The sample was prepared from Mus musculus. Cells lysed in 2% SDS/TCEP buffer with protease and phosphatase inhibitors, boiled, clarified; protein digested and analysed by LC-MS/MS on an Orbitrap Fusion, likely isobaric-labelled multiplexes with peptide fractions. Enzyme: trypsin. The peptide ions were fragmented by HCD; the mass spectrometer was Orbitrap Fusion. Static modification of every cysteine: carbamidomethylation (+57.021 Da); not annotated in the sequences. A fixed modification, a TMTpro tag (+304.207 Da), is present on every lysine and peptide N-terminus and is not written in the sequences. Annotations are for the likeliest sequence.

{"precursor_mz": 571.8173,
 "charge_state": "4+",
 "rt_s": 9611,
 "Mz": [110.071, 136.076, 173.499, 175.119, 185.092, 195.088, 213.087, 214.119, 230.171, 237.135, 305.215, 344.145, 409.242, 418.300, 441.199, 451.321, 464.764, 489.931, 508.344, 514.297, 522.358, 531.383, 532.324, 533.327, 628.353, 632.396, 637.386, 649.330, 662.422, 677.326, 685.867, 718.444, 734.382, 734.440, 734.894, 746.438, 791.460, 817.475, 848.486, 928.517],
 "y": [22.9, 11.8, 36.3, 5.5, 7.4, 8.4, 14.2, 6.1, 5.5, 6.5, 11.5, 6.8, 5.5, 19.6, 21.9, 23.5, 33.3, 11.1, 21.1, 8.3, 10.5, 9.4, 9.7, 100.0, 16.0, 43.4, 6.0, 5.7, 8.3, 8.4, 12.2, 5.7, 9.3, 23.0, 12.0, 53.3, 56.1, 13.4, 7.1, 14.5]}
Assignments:
451.321: y1 +K
508.344: y2 +G
637.386: y3 +E
734.440: y4 +P
791.460: y5 +G
928.517: y6 +H
464.764: y6++
514.297: y7++ +V
628.353: y9++ +ID
685.867: y10++ +D
489.931: y11+++ +P
418.300: b1 +L
533.327: b2 +D
632.396: b3 +V
746.438: b4 +N
817.475: b5 +A
718.444: a4
185.092: int PD-CO
195.088: int HG
213.087: int PD
214.119: int VN
237.135: int VH
344.145: int DID
441.199: int PDID
677.326: int PDIDVH
110.071: H immonium
305.215: cleaved tag
Possible sequences:
#1 LDVNAPDIDVHGPEGK, 99%
Share of listed intensity explained: 81%
Backbone bonds with an ion: 14 of 15
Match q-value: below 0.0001
Source protein: AHNAK nucleoprotein (Ahnak, E9Q616)
Measured neutral mass: 2283.240 Da